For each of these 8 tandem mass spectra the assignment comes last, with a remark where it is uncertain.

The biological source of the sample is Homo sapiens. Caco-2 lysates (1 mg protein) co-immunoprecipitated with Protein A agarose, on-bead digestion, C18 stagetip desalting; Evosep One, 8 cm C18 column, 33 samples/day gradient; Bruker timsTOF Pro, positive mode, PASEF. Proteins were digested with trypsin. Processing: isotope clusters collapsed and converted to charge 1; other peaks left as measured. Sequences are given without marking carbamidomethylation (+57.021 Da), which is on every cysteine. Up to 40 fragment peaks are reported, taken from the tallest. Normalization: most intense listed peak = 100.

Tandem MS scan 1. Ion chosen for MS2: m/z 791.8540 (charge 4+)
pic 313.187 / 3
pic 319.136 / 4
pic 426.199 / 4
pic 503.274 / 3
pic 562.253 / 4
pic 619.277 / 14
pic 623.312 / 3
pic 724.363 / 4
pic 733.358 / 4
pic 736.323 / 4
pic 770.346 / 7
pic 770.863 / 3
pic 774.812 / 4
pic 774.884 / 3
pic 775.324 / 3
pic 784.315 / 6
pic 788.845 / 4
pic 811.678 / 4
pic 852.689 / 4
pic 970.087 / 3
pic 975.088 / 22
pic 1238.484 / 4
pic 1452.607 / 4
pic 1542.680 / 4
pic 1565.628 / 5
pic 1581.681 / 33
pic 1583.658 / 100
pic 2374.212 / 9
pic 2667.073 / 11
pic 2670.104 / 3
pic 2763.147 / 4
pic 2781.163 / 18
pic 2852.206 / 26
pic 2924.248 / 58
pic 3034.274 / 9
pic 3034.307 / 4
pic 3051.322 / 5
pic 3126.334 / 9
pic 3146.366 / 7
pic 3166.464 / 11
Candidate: LQAALDDEEAGGRPAMEPGNGSLDLGGDSAGR and a calcium ion in place of two protons (+37.947 Da), position not fixed by the fragments
Confidence: weak, 40%
Could also be: something unlisted (weak, 60%)
Annotation:
y6: 562.253
y7: 619.277
y28: 2781.163
y29: 2852.206
y30^3+: 975.088
y31: 3051.322
b3: 313.187
y28-H2O: 2763.147
y31-NH3: 3034.274

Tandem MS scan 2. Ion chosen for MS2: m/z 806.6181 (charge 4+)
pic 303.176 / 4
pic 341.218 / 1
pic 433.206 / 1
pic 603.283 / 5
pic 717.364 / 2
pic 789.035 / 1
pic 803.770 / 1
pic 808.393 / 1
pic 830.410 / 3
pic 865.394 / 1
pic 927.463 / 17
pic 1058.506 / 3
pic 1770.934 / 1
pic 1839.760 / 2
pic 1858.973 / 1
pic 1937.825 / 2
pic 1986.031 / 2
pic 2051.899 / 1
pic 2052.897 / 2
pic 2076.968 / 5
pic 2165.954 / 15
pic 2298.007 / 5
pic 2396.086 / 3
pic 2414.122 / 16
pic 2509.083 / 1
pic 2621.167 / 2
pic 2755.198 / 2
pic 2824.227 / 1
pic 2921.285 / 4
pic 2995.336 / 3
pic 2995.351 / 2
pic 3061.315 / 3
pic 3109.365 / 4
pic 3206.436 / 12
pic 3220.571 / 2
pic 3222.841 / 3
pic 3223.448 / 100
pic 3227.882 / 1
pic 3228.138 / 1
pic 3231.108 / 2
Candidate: no reliable match

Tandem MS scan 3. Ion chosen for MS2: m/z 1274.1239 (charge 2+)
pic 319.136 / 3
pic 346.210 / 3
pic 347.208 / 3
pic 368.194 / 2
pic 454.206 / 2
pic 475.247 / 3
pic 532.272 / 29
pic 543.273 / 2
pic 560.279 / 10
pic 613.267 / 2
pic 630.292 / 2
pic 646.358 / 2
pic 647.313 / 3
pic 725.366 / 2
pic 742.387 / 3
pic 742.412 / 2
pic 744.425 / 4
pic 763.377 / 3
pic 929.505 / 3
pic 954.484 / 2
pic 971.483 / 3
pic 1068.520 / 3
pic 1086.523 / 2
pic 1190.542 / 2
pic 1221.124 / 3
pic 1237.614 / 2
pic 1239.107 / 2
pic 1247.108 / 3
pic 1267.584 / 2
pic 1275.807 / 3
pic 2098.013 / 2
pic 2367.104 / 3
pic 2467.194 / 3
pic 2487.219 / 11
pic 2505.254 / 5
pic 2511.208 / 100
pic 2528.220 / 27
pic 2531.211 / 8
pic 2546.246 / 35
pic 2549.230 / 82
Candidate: no reliable match

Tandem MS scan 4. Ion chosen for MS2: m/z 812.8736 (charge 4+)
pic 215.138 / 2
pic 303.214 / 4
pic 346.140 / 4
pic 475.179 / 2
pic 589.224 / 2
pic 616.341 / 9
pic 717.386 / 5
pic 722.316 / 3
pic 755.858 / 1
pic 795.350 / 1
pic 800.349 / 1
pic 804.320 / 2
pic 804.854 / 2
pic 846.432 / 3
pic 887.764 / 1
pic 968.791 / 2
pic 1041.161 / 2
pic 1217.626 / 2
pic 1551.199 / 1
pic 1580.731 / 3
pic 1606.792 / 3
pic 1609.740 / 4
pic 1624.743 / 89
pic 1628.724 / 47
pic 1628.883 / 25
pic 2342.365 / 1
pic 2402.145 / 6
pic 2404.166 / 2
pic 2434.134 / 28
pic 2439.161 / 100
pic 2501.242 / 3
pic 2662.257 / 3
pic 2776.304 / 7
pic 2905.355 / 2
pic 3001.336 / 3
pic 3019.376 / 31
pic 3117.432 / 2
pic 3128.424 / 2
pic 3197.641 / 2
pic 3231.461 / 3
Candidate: unknown

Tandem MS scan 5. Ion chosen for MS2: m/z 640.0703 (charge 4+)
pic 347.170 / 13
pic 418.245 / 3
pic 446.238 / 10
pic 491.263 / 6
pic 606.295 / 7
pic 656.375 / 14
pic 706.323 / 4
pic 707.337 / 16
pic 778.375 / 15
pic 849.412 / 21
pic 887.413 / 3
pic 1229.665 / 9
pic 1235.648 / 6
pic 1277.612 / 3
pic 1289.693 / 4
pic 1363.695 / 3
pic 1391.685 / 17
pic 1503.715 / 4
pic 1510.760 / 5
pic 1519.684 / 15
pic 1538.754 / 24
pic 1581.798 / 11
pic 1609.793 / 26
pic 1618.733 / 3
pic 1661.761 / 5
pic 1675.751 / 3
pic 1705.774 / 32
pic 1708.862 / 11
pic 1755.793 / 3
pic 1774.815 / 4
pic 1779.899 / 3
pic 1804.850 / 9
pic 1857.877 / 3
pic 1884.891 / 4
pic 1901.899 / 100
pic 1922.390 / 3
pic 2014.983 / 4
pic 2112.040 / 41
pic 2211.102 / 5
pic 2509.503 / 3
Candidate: AQFVPLPVSVSVEFAVAATDCIAK and a calcium ion in place of two protons (+37.947 Da), position not fixed by the fragments
Confidence: strong, 90%
Annotation:
y4: 491.263
y5: 606.295
y6: 707.337
y7: 778.375
y8: 849.412
y14: 1519.684
y15: 1618.733
y16: 1705.774
y17: 1804.850
y18: 1901.899
y19: 2014.983
y20: 2112.040
y21: 2211.102
b3: 347.170
b4: 446.238
b6: 656.375
b13: 1391.685
b14: 1538.754
b15: 1609.793
b16: 1708.862
b17: 1779.899
a4: 418.245
a13: 1363.695
a14: 1510.760
a15: 1581.798

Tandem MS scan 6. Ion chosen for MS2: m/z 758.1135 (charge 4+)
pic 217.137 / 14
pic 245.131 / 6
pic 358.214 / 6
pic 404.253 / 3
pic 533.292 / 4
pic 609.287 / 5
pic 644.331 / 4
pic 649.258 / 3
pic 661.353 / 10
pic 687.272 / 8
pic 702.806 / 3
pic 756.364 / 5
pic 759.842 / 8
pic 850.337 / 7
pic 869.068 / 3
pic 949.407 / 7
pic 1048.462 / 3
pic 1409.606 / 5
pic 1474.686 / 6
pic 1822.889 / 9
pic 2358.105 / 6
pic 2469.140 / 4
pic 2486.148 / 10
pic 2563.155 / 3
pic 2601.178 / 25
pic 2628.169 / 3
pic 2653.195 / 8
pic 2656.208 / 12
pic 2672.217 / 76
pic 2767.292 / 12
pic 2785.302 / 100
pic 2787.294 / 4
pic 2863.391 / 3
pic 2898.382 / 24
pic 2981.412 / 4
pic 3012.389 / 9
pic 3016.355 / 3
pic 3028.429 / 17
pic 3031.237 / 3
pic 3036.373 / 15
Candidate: MLLADQGQSWKEEVVTVETWQEGSLK with a calcium ion in place of two protons (+37.947 Da); the site is not settled
Confidence: weak, 40%
Could also be: something unlisted (weak, 60%)
Annotation:
y4: 404.253
y5: 533.292
y6: 661.353
y20: 2358.105
y21: 2486.148
y22: 2601.178
y23: 2672.217
y24: 2785.302
y25: 2898.382
b2: 245.131
b3: 358.214
y6-NH3: 644.331
y21-NH3: 2469.140
y24-H2O: 2767.292
a2: 217.137

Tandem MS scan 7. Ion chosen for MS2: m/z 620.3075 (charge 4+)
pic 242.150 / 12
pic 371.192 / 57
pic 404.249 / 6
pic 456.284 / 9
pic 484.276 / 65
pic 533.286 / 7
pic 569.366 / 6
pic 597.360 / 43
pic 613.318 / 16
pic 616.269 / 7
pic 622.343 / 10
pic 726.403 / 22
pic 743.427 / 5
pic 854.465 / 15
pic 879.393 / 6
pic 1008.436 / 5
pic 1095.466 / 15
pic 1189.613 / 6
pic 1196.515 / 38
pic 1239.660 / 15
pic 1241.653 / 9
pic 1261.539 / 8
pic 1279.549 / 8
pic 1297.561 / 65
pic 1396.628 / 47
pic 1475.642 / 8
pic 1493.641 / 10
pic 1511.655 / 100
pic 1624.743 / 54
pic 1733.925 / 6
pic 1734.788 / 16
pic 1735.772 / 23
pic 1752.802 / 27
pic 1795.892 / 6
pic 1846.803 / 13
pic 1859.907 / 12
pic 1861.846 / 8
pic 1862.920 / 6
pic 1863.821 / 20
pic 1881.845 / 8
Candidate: IQEIIEDLEAQVTLECAIPQK with a calcium ion in place of two protons (+37.947 Da); the site is not settled
Confidence: weak, 40%
Could also be: something unlisted (weak, 60%)
Annotation:
y15: 1752.802
y16: 1881.845
b2: 242.150
b3: 371.192
b4: 484.276
b5: 597.360
b6: 726.403
y15-H2O: 1734.788
y15-NH3: 1735.772
y16-H2O: 1863.821
a4: 456.284
a5: 569.366

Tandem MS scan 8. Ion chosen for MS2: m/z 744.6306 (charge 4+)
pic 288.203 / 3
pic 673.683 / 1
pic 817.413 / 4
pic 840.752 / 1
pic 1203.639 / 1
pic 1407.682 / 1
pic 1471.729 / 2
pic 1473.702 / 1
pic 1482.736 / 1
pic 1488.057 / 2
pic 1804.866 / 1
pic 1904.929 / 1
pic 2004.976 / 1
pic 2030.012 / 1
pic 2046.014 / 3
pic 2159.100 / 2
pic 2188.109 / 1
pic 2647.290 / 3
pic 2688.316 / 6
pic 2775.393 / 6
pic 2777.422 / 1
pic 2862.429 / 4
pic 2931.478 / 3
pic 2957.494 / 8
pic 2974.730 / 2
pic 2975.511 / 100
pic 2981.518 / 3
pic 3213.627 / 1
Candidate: unknown